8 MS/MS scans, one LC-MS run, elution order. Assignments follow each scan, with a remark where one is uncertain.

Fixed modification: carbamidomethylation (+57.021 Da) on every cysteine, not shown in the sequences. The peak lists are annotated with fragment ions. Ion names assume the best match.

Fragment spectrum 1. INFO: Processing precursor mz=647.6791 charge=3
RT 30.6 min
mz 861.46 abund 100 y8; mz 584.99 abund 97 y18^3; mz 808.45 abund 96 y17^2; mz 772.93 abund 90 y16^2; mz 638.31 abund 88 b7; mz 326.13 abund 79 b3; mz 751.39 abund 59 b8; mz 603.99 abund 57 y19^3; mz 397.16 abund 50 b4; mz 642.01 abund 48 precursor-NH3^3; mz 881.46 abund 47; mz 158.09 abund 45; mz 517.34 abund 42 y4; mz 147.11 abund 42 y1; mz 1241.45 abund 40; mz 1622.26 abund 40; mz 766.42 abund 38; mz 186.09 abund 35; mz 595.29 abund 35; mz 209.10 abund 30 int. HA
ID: MGHAGAIISGGKGTADEKIK (90%)

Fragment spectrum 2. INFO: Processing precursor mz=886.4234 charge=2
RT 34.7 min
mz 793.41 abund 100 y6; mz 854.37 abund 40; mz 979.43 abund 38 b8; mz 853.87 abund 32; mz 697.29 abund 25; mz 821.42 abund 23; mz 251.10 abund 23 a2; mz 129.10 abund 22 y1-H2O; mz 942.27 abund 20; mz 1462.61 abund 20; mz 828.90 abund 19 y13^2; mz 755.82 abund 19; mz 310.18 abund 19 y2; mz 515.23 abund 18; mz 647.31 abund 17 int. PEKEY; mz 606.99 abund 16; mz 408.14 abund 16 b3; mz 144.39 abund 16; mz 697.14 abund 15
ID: DYEENSKIPEKEYK (90%)

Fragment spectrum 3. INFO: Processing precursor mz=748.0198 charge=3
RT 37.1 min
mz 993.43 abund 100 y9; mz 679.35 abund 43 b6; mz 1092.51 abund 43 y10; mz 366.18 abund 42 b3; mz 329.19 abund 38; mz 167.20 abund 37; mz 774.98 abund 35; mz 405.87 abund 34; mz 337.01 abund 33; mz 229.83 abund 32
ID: DLHGKQPEGTSVDEESEVSAK (60%); alternatively another sequence or form (40%)

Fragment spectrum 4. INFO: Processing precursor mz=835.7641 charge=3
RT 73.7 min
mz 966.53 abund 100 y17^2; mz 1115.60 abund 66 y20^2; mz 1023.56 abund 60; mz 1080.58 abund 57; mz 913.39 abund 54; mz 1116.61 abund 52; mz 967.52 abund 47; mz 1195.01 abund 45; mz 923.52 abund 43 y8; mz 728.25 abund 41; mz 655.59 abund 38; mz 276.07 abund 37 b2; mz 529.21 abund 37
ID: CDANISLRPIGQEQFGTKTELK (60%); alternatively another sequence or form (40%)

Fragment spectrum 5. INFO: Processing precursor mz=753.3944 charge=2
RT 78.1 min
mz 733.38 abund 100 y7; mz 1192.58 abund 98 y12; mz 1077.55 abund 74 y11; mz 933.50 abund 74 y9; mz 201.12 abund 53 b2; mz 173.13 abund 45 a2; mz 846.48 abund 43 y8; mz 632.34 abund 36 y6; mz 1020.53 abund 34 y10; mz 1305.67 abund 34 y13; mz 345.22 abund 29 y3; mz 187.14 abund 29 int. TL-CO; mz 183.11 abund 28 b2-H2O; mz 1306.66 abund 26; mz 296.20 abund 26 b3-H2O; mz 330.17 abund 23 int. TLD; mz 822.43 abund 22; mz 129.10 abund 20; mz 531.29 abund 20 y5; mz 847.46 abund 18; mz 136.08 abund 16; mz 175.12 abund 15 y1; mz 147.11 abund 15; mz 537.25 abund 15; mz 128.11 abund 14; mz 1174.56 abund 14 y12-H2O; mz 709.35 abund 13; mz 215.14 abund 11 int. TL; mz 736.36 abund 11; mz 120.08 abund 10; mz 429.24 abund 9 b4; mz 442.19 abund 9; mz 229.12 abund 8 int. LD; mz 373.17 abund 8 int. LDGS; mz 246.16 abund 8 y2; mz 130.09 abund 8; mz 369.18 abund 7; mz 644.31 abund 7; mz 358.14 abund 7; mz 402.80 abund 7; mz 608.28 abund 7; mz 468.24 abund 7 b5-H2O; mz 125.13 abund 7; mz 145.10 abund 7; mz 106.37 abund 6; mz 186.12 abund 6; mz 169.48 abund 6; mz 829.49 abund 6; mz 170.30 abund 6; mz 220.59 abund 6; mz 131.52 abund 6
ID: VTLDGSSLTTADVAR (99%)

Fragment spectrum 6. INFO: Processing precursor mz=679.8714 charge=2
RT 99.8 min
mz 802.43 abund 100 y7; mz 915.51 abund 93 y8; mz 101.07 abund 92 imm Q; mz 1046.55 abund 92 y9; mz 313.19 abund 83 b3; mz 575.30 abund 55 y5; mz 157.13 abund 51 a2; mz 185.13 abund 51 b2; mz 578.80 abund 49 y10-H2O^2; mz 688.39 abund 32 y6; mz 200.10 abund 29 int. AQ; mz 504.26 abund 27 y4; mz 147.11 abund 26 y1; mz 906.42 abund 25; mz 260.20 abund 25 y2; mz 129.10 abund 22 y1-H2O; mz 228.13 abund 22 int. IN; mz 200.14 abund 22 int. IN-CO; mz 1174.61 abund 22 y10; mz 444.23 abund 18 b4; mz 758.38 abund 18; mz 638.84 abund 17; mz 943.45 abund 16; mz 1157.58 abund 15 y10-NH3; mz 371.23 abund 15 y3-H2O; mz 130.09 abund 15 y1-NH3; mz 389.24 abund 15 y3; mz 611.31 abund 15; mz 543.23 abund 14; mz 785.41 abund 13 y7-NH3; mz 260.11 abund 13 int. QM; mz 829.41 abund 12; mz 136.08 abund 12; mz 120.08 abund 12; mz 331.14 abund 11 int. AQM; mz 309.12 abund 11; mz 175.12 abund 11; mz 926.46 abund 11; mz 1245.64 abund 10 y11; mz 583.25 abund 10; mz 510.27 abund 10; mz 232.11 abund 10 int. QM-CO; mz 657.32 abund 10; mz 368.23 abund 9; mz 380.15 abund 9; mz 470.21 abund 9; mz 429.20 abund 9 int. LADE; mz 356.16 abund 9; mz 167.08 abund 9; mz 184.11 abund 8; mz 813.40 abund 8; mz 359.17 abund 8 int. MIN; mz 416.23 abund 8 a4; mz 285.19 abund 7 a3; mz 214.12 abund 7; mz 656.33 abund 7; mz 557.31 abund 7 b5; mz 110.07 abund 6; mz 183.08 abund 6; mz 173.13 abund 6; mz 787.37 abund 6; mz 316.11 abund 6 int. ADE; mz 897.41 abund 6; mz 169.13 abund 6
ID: LAQMINLADEIK (99%)

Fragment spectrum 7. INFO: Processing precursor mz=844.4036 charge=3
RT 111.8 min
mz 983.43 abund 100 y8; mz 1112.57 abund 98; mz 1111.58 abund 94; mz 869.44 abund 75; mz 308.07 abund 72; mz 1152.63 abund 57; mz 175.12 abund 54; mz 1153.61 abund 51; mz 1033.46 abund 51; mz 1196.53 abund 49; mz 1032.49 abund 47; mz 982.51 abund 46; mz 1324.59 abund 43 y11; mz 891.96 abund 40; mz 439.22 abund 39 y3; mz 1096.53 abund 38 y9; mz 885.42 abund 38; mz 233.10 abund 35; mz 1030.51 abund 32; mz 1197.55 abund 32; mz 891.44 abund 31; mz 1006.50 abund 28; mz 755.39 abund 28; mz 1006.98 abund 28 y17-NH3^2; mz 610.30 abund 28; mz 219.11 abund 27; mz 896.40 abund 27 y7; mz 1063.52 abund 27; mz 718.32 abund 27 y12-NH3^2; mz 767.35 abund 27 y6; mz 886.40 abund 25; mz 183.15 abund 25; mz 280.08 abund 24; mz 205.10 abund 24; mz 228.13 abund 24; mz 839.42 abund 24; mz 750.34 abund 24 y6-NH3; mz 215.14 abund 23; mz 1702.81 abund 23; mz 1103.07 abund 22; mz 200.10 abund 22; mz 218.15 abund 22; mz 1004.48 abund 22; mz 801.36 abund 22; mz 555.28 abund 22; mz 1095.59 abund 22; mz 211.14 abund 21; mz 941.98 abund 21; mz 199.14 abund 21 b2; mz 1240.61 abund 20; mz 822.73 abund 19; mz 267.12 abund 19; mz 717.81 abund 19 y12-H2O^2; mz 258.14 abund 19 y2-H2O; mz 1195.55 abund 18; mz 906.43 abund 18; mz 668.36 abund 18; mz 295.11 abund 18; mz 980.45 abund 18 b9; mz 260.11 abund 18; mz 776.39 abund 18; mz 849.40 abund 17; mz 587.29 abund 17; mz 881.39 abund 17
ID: VVGDMALYMVQNNLSENDVYEK (90%)

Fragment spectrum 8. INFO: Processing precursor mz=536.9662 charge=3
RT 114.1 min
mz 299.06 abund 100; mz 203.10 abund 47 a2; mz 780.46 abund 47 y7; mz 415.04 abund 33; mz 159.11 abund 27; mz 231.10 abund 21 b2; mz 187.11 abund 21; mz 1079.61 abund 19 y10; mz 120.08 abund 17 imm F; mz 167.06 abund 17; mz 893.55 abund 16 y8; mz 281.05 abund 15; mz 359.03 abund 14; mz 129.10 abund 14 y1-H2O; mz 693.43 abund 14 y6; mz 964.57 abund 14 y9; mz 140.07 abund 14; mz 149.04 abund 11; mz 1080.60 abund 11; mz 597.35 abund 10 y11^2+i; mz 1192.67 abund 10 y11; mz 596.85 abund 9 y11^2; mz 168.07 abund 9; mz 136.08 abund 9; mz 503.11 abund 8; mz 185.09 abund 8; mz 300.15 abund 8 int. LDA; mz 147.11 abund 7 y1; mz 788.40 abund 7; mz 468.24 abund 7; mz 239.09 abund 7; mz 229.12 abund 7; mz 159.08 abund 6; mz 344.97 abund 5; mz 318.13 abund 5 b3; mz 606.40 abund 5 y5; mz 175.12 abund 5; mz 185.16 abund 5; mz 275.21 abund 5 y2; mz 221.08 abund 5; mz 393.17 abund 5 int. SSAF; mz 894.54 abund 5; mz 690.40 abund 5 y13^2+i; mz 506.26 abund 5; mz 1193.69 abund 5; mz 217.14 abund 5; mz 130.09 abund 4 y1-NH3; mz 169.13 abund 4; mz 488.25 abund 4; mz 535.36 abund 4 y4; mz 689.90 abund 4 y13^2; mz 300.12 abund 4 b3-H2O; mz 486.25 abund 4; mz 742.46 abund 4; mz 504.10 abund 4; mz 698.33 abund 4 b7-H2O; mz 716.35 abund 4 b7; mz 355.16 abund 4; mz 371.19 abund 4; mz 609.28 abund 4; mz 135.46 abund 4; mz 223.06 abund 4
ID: TESVLDAISSAFLKK (99%)

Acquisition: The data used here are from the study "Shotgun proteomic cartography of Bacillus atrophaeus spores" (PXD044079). The sample was sourced from Bacillus atrophaeus ATCC 9372. Spore proteins briefly migrated on SDS-PAGE, excised as a single band, trypsin digested, and analysed by LC-MS/MS on a Q Exactive HF. Experimental condition: strain: ATCC 9372; material: spores; extract: SDS-PAGE single band, trypsin digest. The protease here was trypsin. The spectra were recorded on Q Exactive HF.